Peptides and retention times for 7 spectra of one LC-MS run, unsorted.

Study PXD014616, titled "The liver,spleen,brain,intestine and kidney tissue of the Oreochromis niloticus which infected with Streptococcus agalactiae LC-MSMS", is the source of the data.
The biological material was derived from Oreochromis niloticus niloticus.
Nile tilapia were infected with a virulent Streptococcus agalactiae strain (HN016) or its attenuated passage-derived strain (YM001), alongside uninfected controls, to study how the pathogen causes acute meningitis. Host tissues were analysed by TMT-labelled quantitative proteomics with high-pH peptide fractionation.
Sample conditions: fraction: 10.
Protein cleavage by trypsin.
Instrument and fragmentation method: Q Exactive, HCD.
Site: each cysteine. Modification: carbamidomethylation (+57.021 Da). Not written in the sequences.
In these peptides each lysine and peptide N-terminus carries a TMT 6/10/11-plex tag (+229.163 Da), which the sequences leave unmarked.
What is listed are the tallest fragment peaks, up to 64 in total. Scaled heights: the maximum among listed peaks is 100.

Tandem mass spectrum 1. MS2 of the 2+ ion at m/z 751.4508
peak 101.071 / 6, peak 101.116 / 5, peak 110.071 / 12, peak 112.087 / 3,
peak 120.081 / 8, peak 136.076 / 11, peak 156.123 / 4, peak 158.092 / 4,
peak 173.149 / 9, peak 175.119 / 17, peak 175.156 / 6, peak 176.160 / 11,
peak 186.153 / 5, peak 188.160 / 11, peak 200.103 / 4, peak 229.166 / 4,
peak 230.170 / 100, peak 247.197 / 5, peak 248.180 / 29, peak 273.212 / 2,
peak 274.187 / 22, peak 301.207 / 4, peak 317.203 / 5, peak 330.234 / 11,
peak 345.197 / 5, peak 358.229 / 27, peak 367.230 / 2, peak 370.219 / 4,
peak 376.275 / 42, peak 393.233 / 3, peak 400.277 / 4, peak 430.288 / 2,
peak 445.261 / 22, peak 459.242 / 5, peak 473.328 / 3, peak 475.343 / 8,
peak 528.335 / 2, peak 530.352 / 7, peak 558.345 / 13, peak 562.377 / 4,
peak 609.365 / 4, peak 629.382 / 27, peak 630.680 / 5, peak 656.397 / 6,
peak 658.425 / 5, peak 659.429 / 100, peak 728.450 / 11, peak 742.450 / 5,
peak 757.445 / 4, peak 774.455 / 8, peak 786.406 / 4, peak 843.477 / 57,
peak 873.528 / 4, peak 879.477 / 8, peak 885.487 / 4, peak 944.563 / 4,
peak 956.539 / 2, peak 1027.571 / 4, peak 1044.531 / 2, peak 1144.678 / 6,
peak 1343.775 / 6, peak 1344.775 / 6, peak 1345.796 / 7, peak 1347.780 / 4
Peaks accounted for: 376.275 [y1]; 475.343 [y2]; 562.377 [y3]; 659.429 [y4]; 774.455 [y5]; 873.528 [y6]; 944.563 [y7]; 1144.678 [y9]; 358.229 [b1]; 445.261 [b2]; 558.345 [b3]; 629.382 [b4]; 728.450 [b5]; 843.477 [b6]; 1027.571 [b8]; 330.234 [a1]; 530.352 [a3]; 742.450 [prec-H2O++]; 101.071 [imm(Q)]; 230.170 [tag ion]
Best match: QSLAVDPSVK
ID confidence: almost certain
Next best: nothing close
Eluted at 44.8 min

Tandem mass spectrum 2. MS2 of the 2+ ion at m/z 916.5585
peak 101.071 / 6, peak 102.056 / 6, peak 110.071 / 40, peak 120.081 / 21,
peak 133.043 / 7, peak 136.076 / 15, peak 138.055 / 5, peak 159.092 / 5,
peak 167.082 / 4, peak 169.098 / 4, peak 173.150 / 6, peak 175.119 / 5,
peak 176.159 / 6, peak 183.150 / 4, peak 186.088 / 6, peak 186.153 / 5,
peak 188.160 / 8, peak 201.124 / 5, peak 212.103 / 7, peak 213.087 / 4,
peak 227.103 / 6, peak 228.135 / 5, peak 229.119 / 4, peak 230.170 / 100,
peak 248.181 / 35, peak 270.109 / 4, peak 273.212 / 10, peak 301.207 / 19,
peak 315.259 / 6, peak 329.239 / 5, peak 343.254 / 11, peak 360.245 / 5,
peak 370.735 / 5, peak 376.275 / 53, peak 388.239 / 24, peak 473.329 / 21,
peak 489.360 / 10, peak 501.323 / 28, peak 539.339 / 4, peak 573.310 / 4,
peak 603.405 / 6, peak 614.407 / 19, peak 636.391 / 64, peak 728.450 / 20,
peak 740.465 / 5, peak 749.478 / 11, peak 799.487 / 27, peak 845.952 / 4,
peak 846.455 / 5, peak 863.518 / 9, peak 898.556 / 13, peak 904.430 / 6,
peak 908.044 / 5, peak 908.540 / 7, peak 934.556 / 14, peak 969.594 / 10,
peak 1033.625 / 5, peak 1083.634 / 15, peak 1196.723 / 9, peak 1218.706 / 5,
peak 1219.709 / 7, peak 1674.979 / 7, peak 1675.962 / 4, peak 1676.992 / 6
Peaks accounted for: 376.275 [y1]; 539.339 [y2]; 636.391 [y3]; 749.478 [y4]; 863.518 [y5]; 934.556 [y6]; 1033.625 [y7]; 1218.706 [y9]; 301.207 [b1]; 388.239 [b2]; 501.323 [b3]; 614.407 [b4]; 728.450 [b5]; 799.487 [b6]; 898.556 [b7]; 969.594 [b8]; 1083.634 [b9]; 1196.723 [b10]; 273.212 [a1]; 360.245 [a2]; 473.329 [a3]; 908.044 [prec-NH3++]; 186.088 [internal NA]; 201.124 [internal SL]; 228.135 [internal LN]; 136.076 [imm(Y)]; 230.170 [tag ion]; 908.540 [prec-NH3++ iso1]; 1219.709 [y9 iso1]
Best match: ASLLNAVANLPYK
ID confidence: almost certain
Next best: nothing close
Apparently also in the isolation window: VEDMAELTCLNEASVLHNLK, charge 3, m/z 915.48; its peaks: 489.360 [y2]; 573.310 [b3]; 603.405 [y3]; 740.465 [y4]; 904.430 [b6]
Eluted at 82.7 min

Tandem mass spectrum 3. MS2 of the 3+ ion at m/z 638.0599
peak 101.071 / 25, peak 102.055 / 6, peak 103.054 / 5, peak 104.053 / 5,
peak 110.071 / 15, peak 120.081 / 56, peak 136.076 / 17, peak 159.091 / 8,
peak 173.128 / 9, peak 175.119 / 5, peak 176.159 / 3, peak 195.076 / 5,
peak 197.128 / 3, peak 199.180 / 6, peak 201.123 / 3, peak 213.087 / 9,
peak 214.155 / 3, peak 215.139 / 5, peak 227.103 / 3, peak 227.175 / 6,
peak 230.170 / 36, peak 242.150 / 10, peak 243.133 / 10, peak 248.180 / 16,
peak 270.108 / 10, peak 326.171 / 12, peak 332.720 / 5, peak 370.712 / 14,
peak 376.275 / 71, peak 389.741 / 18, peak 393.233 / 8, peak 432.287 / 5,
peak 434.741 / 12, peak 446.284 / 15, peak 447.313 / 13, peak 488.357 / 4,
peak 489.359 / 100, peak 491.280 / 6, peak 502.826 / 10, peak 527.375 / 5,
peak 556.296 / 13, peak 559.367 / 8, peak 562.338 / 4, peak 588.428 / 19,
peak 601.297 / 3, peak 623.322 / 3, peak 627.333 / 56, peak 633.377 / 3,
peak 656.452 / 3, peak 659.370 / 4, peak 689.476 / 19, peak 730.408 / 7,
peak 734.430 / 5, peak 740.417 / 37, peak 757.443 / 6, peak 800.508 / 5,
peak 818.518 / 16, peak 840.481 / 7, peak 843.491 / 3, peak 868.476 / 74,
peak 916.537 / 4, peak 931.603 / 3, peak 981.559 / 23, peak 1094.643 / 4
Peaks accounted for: 376.275 [y1]; 489.359 [y2]; 588.428 [y3]; 689.476 [y4]; 818.518 [y5]; 931.603 [y6]; 393.233 [b1]; 556.296 [b2]; 627.333 [b3]; 740.417 [b4]; 868.476 [b5]; 981.559 [b6]; 1094.643 [b7]; 800.508 [y5-H2O]; 840.481 [a5]; 173.128 [internal TV-CO]; 199.180 [internal IL-CO]; 201.123 [internal TV]; 214.155 [internal LQ-CO]; 215.139 [internal LE-CO]; 227.175 [internal IL]; 242.150 [internal LQ]; 243.133 [internal LE]; 101.071 [imm(Q)]; 102.055 [imm(E)]; 136.076 [imm(Y)]; 230.170 [tag ion]
Best match: YYALQILETVIK
ID confidence: almost certain
Next best: nothing close
Eluted at 92.9 min

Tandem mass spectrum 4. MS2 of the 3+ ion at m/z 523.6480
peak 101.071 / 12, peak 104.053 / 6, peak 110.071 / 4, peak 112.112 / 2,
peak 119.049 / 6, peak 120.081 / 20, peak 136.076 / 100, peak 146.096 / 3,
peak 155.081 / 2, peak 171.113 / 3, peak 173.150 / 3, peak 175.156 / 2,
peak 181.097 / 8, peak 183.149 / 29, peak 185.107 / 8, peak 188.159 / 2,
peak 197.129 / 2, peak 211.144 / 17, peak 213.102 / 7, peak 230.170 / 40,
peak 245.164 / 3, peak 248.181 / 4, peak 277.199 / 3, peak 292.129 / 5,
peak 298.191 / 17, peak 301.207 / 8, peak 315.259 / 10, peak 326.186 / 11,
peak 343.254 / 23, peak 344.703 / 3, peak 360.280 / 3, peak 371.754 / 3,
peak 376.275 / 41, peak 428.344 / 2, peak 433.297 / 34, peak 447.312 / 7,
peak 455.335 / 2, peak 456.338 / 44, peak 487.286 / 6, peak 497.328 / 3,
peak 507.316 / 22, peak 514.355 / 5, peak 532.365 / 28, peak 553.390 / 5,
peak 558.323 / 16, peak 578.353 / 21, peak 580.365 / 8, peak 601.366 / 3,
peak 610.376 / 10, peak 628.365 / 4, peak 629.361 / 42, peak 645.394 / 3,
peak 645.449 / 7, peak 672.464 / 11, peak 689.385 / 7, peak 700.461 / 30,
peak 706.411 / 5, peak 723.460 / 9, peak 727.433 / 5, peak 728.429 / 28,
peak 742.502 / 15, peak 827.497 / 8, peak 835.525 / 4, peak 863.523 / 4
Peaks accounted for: 376.275 [y1]; 507.316 [y2]; 578.353 [y3]; 706.411 [y4]; 343.254 [b1]; 456.338 [b2]; 553.390 [b3]; 700.461 [b4]; 863.523 [b5]; 689.385 [y4-NH3]; 315.259 [a1]; 428.344 [a2]; 672.464 [a4]; 835.525 [a5]; 183.149 [internal LP-CO]; 211.144 [internal LP]; 292.129 [internal YQ]; 101.071 [imm(Q)]; 104.053 [imm(M)]; 120.081 [imm(F)]; 136.076 [imm(Y)]; 230.170 [tag ion]
Best match: ILPFYQAMK
ID confidence: almost certain
Next best: nothing close
Apparently also in the isolation window: AWAAVVPLVGK, charge 3, m/z 523.67; its peaks: 433.297 [y2]; 487.286 [b2]; 532.365 [y3]; 558.323 [b3]; 629.361 [b4]; 645.449 [y4]; 728.429 [b5]; 742.502 [y5]; 827.497 [b6]
Eluted at 79.5 min

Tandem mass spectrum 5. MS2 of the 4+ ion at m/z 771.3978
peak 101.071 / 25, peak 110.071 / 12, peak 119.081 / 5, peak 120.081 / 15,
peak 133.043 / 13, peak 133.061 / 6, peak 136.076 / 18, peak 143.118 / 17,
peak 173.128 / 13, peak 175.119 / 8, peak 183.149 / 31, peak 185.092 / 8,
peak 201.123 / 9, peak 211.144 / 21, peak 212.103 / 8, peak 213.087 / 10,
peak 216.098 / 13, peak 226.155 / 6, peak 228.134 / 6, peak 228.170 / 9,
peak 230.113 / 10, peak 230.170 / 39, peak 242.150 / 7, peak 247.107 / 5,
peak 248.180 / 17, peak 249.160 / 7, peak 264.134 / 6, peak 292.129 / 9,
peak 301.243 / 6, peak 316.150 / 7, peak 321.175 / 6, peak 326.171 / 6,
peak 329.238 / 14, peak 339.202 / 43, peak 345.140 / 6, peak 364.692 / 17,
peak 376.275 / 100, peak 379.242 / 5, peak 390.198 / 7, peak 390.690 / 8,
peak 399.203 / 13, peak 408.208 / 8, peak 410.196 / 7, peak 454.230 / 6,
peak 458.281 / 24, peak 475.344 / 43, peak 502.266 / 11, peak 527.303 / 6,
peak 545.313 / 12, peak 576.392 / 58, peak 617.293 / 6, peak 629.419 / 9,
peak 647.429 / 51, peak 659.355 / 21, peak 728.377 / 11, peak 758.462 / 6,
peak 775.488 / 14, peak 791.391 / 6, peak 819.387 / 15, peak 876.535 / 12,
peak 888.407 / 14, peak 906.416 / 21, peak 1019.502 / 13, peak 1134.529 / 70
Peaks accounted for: 376.275 [y1]; 475.344 [y2]; 576.392 [y3]; 647.429 [y4]; 775.488 [y5]; 876.535 [y6]; 329.238 [b1]; 458.281 [b2]; 545.313 [b3]; 659.355 [b4]; 819.387 [b5]; 906.416 [b6]; 1019.502 [b7]; 1134.529 [b8]; 629.419 [y4-H2O]; 758.462 [y5-NH3]; 379.242 [y5-H2O++]; 527.303 [b3-H2O]; 888.407 [b6-H2O]; 301.243 [a1]; 791.391 [a5]; 173.128 [internal SL-CO]; 183.149 [internal PL-CO]; 185.092 [internal DP-CO]; 201.123 [internal SL]; 211.144 [internal PL]; 212.103 [internal QT-H2O]; 213.087 [internal DP]; 216.098 [internal NT]; 228.134 [internal LN]; 230.113 [internal QT]; 242.150 [internal LQ]; 264.134 [internal QY-CO]; 292.129 [internal QY]; 316.150 [internal SLD]; 326.171 [internal LDP]; 339.202 [internal PLQ]; 345.140 [internal TDQ]; 454.230 [internal DPLQ]; 502.266 [internal PLQY]; 101.071 [imm(Q)]; 133.043 [imm(C(cam))]; 136.076 [imm(Y)]; 230.170 [tag ion]
Best match: VESNCSLDPLQYLNTDQTQATVK
ID confidence: almost certain
Next best: nothing close
Eluted at 80.2 min

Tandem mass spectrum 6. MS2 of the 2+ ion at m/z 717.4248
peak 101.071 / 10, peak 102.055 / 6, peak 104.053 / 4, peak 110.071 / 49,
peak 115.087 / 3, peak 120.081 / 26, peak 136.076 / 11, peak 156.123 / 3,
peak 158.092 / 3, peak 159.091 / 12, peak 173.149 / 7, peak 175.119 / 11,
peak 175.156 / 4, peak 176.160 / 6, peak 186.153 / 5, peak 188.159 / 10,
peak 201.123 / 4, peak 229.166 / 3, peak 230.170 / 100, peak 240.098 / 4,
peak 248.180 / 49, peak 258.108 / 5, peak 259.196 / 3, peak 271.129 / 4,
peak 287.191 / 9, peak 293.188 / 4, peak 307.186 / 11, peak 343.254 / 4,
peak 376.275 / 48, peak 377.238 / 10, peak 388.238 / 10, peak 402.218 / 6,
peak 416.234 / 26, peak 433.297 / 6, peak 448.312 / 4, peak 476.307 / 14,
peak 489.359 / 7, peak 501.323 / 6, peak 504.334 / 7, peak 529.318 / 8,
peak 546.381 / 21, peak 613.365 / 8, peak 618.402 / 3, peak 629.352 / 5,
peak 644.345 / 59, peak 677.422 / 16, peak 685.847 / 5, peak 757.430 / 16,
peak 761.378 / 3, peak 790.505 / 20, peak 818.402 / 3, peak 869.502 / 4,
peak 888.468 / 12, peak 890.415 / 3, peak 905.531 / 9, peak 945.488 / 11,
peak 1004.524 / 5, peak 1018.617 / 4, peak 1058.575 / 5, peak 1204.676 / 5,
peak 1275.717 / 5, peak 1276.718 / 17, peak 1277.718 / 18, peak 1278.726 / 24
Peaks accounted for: 376.275 [y1]; 489.359 [y2]; 546.381 [y3]; 677.422 [y4]; 790.505 [y5]; 905.531 [y6]; 1018.617 [y7]; 287.191 [b1]; 416.234 [b2]; 529.318 [b3]; 644.345 [b4]; 757.430 [b5]; 888.468 [b6]; 945.488 [b7]; 1058.575 [b8]; 259.196 [a1]; 388.238 [a2]; 501.323 [a3]; 102.055 [imm(E)]; 104.053 [imm(M)]; 230.170 [tag ion]
Best match: GEIDIMGLK
ID confidence: highly likely
Next best: GEIDLMGLK [less likely]
The sequence fits with Ile and with Leu.
Eluted at 70.3 min

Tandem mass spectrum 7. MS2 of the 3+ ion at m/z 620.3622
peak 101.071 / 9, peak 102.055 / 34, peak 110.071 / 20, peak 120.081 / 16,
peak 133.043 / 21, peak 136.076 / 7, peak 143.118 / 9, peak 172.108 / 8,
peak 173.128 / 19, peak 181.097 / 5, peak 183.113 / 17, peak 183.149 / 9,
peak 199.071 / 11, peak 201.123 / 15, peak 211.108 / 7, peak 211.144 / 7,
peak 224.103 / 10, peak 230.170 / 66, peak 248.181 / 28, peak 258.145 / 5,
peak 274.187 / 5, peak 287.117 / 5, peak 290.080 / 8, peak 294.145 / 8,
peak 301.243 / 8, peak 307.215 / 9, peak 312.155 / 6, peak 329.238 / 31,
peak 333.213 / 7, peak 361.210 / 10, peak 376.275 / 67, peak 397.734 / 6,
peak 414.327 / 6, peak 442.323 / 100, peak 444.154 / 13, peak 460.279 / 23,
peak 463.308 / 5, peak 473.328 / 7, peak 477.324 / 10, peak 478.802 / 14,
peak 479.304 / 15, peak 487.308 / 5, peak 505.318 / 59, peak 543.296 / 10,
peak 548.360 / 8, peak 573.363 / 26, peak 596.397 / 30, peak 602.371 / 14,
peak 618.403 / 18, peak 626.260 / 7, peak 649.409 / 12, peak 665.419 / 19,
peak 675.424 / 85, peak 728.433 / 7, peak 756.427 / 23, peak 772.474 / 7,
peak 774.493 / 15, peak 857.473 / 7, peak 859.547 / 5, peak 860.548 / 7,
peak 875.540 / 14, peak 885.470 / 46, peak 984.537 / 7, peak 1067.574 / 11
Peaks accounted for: 376.275 [y1]; 505.318 [y2]; 618.403 [y3]; 675.424 [y4]; 774.493 [y5]; 875.540 [y6]; 329.238 [b1]; 442.323 [b2]; 596.397 [b4]; 756.427 [b5]; 885.470 [b6]; 984.537 [b7]; 487.308 [y2-H2O]; 478.802 [y7-H2O++]; 1067.574 [b8-H2O]; 301.243 [a1]; 414.327 [a2]; 728.433 [a5]; 857.473 [a6]; 173.128 [internal VT-CO]; 183.113 [internal VT-H2O]; 183.149 [internal IP-CO]; 201.123 [internal VT]; 211.144 [internal IP]; 258.145 [internal TVG]; 290.080 [internal CE]; 444.154 [internal PGCE]; 102.055 [imm(E)]; 133.043 [imm(C(cam))]; 230.170 [tag ion]; 479.304 [y7-H2O++ iso1]
Best match: VIPGCEVTVGIEK
ID confidence: almost certain
Next best: nothing close
Eluted at 63.5 min